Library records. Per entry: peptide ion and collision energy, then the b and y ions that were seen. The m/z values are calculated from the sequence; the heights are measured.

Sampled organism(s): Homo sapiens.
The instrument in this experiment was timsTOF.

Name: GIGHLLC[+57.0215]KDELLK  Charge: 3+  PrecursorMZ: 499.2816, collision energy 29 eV
260.197 : 59 (y2)
365.193 : 36 (b4)
373.281 : 52 (y3)
440.247 : 56 (b8^2+)
453.242 : 63 (y7^2+)
478.277 : 56 (b5)
497.761 : 56 (b9^2+)
502.324 : 71 (y4)
509.784 : 66 (y8^2+)
562.282 : 38 (b10^2+)
566.326 : 49 (y9^2+)
591.361 : 100 (b6)
617.350 : 54 (y5)
618.824 : 59 (b11^2+)
634.855 : 82 (y10^2+)
663.366 : 64 (y11^2+)
675.366 : 14 (b12^2+)
719.908 : 61 (y12^2+)
745.445 : 18 (y6)
751.392 : 29 (b7)
879.487 : 34 (b8)
905.476 : 31 (y7)
994.514 : 19 (b9)
1018.560 : 35 (y8)
1123.556 : 27 (b10)
1131.644 : 25 (y9)
1236.641 : 36 (b11)

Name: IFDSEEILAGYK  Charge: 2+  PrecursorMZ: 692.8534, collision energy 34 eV
261.160 : 33 (b2)
310.176 : 13 (y2)
367.198 : 29 (y3)
376.187 : 34 (b3)
438.235 : 24 (y4)
463.219 : 8 (b4)
551.319 : 10 (y5)
592.261 : 7 (b5)
664.403 : 22 (y6)
721.304 : 15 (b6)
793.445 : 29 (y7)
834.388 : 16 (b7)
922.488 : 13 (y8)
947.472 : 10 (b8)
1009.520 : 50 (y9)
1075.531 : 9 (b10)
1124.547 : 100 (y10)
1271.615 : 14 (y11)

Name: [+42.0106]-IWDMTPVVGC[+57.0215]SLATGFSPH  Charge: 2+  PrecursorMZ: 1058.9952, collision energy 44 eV
340.162 : 60 (y3)
457.208 : 71 (b3)
544.251 : 61 (y5)
588.249 : 100 (b4)
645.299 : 57 (y6)
689.296 : 42 (b5)
885.417 : 42 (b7)
916.452 : 51 (y9)
1133.504 : 87 (y11)
1428.694 : 36 (y14)

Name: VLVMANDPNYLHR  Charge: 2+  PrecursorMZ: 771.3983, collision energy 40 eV
213.160 : 36 (b2)
312.178 : 30 (y2)
312.228 : 100 (b3)
425.262 : 40 (y3)
443.269 : 63 (b4)
514.306 : 41 (b5)
588.325 : 38 (y4)
702.368 : 17 (y5)
743.376 : 17 (b7)
799.421 : 57 (y6)
914.448 : 34 (y7)
1028.491 : 31 (y8)
1099.528 : 36 (y9)
1117.535 : 30 (b10)
1230.568 : 38 (y10)
1329.637 : 18 (y11)
1367.678 : 17 (b12)

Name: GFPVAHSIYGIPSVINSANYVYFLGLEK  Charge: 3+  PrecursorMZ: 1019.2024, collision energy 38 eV
389.239 : 84 (y3)
401.218 : 86 (b4)
446.261 : 27 (y4)
559.345 : 82 (y5)
571.803 : 82 (b11^2+)
609.314 : 60 (b6)
623.329 : 66 (y10^2+)
658.848 : 71 (y11^2+)
663.846 : 62 (b13^2+)
706.413 : 56 (y6)
713.380 : 37 (b14^2+)
769.922 : 61 (b15^2+)
809.430 : 91 (b8)
815.927 : 56 (y14^2+)
826.943 : 81 (b16^2+)
869.477 : 56 (y7)
870.459 : 72 (b17^2+)
905.978 : 72 (b18^2+)
957.504 : 48 (y17^2+)
962.999 : 53 (b19^2+)
968.545 : 54 (y8)
972.494 : 48 (b9)
1044.531 : 77 (b20^2+)
1094.065 : 27 (b21^2+)
1131.609 : 28 (y9)
1142.599 : 95 (b11)
1245.651 : 58 (y10)
1249.131 : 58 (b23^2+)
1292.676 : 79 (y23^2+)
1316.688 : 40 (y11)
1390.726 : 42 (b26^2+)
1403.721 : 44 (y12)
1425.753 : 50 (b14)
1426.255 : 100 (y26^2+)
1517.763 : 44 (y13)
1538.837 : 24 (b15)
1630.848 : 24 (y14)
1652.880 : 38 (b16)

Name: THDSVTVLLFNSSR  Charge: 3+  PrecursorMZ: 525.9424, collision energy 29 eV
239.114 : 36 (b2)
305.651 : 25 (y5^2+)
349.183 : 37 (y3)
354.141 : 31 (b3)
441.173 : 36 (b4)
463.226 : 39 (y4)
540.241 : 17 (b5)
610.294 : 59 (y5)
641.289 : 100 (b6)
723.378 : 91 (y6)
740.357 : 60 (b7)
836.462 : 32 (y7)
853.441 : 62 (b8)
966.525 : 12 (b9)

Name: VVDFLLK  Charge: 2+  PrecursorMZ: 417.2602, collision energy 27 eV
260.197 : 50 (y2)
461.239 : 21 (b4)
520.349 : 19 (y4)
635.376 : 100 (y5)
734.445 : 91 (y6)

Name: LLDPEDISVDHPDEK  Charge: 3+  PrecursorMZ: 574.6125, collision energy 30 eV
276.155 : 72 (y2)
313.151 : 59 (y5^2+)
342.202 : 88 (b3)
463.714 : 67 (y8^2+)
488.235 : 38 (y4)
568.298 : 66 (b5)
577.770 : 77 (y10^2+)
625.294 : 48 (y5)
642.291 : 85 (y11^2+)
666.328 : 44 (b12^2+)
683.325 : 28 (b6)
690.818 : 100 (y12^2+)
740.321 : 53 (y6)
748.331 : 90 (y13^2+)
796.409 : 30 (b7)
804.873 : 72 (y14^2+)
839.389 : 68 (y7)
926.421 : 44 (y8)
1039.505 : 45 (y9)
1154.532 : 57 (y10)
1283.575 : 35 (y11)

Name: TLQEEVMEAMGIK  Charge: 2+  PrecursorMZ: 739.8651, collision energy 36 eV
215.139 : 39 (b2)
260.197 : 83 (y2)
317.218 : 65 (y3)
343.198 : 91 (b3)
448.259 : 49 (y4)
472.240 : 33 (b4)
519.296 : 70 (y5)
601.283 : 46 (b5)
648.339 : 75 (y6)
700.351 : 39 (b6)
779.379 : 100 (y7)
878.447 : 61 (y8)
960.434 : 21 (b8)
1007.490 : 70 (y9)
1031.471 : 39 (b9)
1136.533 : 28 (y10)
1162.512 : 40 (b10)
1264.591 : 24 (y11)